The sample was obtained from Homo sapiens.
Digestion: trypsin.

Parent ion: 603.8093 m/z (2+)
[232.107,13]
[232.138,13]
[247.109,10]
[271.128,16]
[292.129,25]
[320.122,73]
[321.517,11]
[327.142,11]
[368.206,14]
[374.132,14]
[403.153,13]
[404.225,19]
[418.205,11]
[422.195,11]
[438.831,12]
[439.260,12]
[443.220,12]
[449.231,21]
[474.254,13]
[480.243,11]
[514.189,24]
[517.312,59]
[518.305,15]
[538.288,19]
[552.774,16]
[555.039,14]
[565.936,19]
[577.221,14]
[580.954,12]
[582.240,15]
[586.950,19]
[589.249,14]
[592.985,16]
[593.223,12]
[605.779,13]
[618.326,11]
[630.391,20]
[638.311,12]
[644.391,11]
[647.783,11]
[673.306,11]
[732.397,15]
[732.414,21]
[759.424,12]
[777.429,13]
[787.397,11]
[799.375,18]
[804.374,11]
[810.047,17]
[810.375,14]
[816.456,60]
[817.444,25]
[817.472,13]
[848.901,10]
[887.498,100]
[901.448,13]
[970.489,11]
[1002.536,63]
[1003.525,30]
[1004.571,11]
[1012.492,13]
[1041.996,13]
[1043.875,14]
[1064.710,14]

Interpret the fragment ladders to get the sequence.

Neutral precursor mass: 1205.604 Da, from m/z 603.8093 at charge 2+.

y series | from C-terminus | start H2O + H+ (19.018):
y ion 404.225: +385.207 = an open gap
y ion 517.312: +113.087 = L/I
y ion 630.391: +113.079 = L/I
y ion 759.424: +129.033 = E
y ion 816.456: +57.032 = G
y ion 887.498: +71.042 = A
y ion 1002.536: +115.038 = D
Last y ion to MH+: 204.08 = F with the terminal +57.02

The b series goes from the N-terminus, and its starting value is a proton (1.007):
b ion 320.122: +319.115 = an open gap
b ion 577.221: +257.099 = tentatively A + W, or C(+57.02) + P, or E + Q, order unknown

From these steps alone: [+57.0215]-FDAGELL<gap 385.207>. Mass does not tell L from I, so L stands for either.

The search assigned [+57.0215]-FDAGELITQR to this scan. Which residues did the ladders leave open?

- TQR: calculated 385.207, observed 385.207
The peptide's calculated mass is 1205.604 Da.

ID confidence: strong
Peak labels:
292.13 a2
320.12 b2
404.23 y3
517.31 y4
577.22 b5
630.39 y5
759.42 y6
816.46 y7
887.50 y8
1002.54 y9